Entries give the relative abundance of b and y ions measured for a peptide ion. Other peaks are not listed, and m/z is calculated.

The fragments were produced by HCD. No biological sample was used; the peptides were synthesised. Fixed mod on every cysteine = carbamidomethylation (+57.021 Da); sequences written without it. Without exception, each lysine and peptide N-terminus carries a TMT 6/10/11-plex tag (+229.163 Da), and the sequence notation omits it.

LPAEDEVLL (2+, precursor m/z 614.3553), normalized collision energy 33
132.102:3 "y1"
245.186:30 "y2"
343.254:16 "b1"
344.254:3 "y3"
511.344:11 "b3"
640.387:20 "b4"
755.414:29 "b5"
884.456:100 "b6"
885.456:50 "y8"
983.525:49 "b7"
1096.609:3 "b8"

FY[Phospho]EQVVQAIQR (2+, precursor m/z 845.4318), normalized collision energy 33
175.119:100 "y1"
303.178:39 "y2"
377.239:55 "b1"
416.262:28 "y3"
487.299:45 "y4"
615.357:53 "y5"
620.268:23 "b2"
714.426:45 "y6"
749.311:33 "b3"
813.494:25 "y7"
877.369:57 "b4"
941.553:29 "y8"
976.438:68 "b5"
1070.595:13 "y9"
1075.506:51 "b6"
1203.565:26 "b7"
1274.602:16 "b8"
1313.625:17 "y10"
1387.686:10 "b9"
1515.745:23 "b10"

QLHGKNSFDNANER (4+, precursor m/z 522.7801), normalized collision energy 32
120.081:9 "immonium F"
175.119:41 "y1"
304.162:9 "y2"
304.690:50 "b3^2"
333.200:14 "b4^2"
341.555:23 "b5^3"
358.229:18 "b1"
379.570:59 "b6^3"
408.580:45 "b7^3"
418.204:23 "y3"
457.603:14 "b8^3"
471.313:55 "b2"
489.242:27 "y4"
495.945:82 "b9^3"
533.960:50 "b10^3"
539.936:9 "y12^3"
557.639:18 "b11^3"
568.851:9 "b6^2"
603.284:59 "y5"
608.372:9 "b3"
638.667:9 "b13^3"
712.360:14 "y10^2"
718.311:73 "y6"
740.871:100 "y11^2"
743.414:14 "b9^2"
865.380:32 "y7"
952.412:9 "y8"
1066.455:9 "y9"

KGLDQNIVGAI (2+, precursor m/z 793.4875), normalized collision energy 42
132.102:5 "y1"
203.139:3 "y2"
500.813:32 "b5^2"
557.835:100 "b6^2"
587.428:4 "b1"
614.377:11 "b7^2"
644.450:1 "b2"
663.911:2 "b8^2"
692.422:1 "b9^2"
757.534:1 "b3"
872.561:6 "b4"
1000.619:2 "b5"
1114.662:7 "b6"

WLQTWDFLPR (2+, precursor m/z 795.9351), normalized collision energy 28
175.119:23 "y1"
272.172:17 "y2"
385.256:4 "y3"
416.250:25 "b1"
529.334:11 "b2"
532.324:100 "y4"
647.351:5 "y5"
657.392:11 "b3"
758.440:7 "b4"
833.430:6 "y6"
934.478:7 "y7"
1059.546:65 "b6"
1062.537:7 "y8"
1175.621:15 "y9"
1206.615:11 "b7"
1319.699:14 "b8"

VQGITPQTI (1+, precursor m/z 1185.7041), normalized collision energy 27
329.239:7 "b1"
457.297:14 "b2"
458.261:11 "y4"
514.319:8 "b3"
559.309:5 "y5"
627.403:33 "b4"
728.450:100 "b5"
857.473:6 "y8"
953.562:13 "b7"
1054.609:11 "b8"

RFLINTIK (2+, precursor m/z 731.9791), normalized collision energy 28
376.276:100 "y1"
386.271:49 "b1"
437.279:3 "b5^2"
487.803:5 "b6^2"
489.360:25 "y2"
533.340:8 "b2"
590.407:21 "y3"
646.424:15 "b3"
704.450:37 "y4"
759.508:12 "b4"
817.534:24 "y5"
873.551:10 "b5"
930.619:22 "y6"
974.598:19 "b6"
1077.687:40 "y7"
1087.682:23 "b7"

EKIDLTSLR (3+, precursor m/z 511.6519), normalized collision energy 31
175.119:30 "y1"
358.739:8 "b2^2"
359.213:3 "b1"
415.281:9 "b3^2"
472.794:100 "b4^2"
476.283:3 "y4"
529.337:11 "b5^2"
579.860:23 "b6^2"
587.871:10 "y8^2"
589.367:38 "y5"
623.376:50 "b7^2"
679.918:28 "b8^2"
704.394:3 "y6"
817.478:4 "y7"

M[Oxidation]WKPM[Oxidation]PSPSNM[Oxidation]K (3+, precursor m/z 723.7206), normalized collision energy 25
411.223:2 "y5^2"
460.775:3 "b3^2"
503.265:1 "y7^2"
582.819:3 "b5^2"
674.862:5 "b7^2"
724.386:100 "y4"
821.439:3 "y5"
1005.524:2 "y7"

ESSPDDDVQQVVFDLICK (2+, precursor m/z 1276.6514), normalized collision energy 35
359.213:32 "b1"
376.276:41 "y1"
446.245:24 "b2"
533.277:53 "b3"
536.306:84 "y2"
649.390:35 "y3"
745.357:50 "b5"
762.474:78 "y4"
860.383:70 "b6"
877.501:33 "y5"
975.410:100 "b7"
1010.517:2 "y15^2"
1024.570:66 "y6"
1074.479:38 "b8"
1123.638:64 "y7"
1202.537:36 "b9"
1222.707:28 "y8"
1330.596:42 "b10"
1350.765:23 "y9"
1429.664:41 "b11"
1478.824:20 "y10"
1528.733:26 "b12"
1577.892:25 "y11"
1675.801:8 "b13"
1692.919:23 "y12"
1790.828:26 "b14"
1807.946:12 "y13"
1903.912:8 "b15"
1922.973:2 "y14"

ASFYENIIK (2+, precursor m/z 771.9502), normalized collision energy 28
301.207:50 "b1"
376.276:100 "y1"
388.239:27 "b2"
489.360:53 "y2"
535.308:33 "b3"
602.444:17 "y3"
698.371:25 "b4"
716.487:37 "y4"
827.414:33 "b5"
845.529:22 "y5"
941.457:25 "b6"
1008.593:17 "y6"
1054.541:30 "b7"
1155.661:7 "y7"
1167.625:24 "b8"
1242.693:20 "y8"

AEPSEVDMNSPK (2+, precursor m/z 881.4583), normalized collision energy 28
301.207:27 "b1"
376.276:7 "y1"
430.250:100 "b2"
473.328:62 "y2"
527.303:3 "b3"
560.361:19 "y3"
614.335:3 "b4"
666.837:6 "y10^2"
674.403:12 "y4"
731.358:3 "y11^2"
743.377:16 "b5"
805.444:47 "y5"
842.446:13 "b6"
920.471:17 "y6"
957.473:44 "b7"
1019.539:8 "y7"
1088.513:6 "b8"
1148.582:3 "y8"
1202.556:9 "b9"
1235.614:2 "y9"
1289.588:13 "b10"
1332.667:35 "y10"
1461.709:6 "y11"

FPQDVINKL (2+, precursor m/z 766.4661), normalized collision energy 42
377.239:100 "b1"
474.291:6 "b2"
489.360:28 "y2"
578.350:2 "y8^2"
602.350:5 "b3"
603.403:62 "y3"
700.919:2 "b8^2"
716.487:38 "y4"
717.377:61 "b4"
815.555:27 "y5"
929.529:7 "b6"
930.582:17 "y6"
1043.572:7 "b7"
1058.641:6 "y7"
1155.693:41 "y8"

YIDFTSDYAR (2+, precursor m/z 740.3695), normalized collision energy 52
175.119:100 "y1"
246.156:13 "y2"
393.234:60 "b1"
409.219:43 "y3"
506.318:16 "b2"
524.246:2 "y4"
611.278:2 "y5"
621.345:76 "b3"
712.326:1 "y6"
768.413:6 "b4"
859.394:3 "y7"
869.461:1 "b5"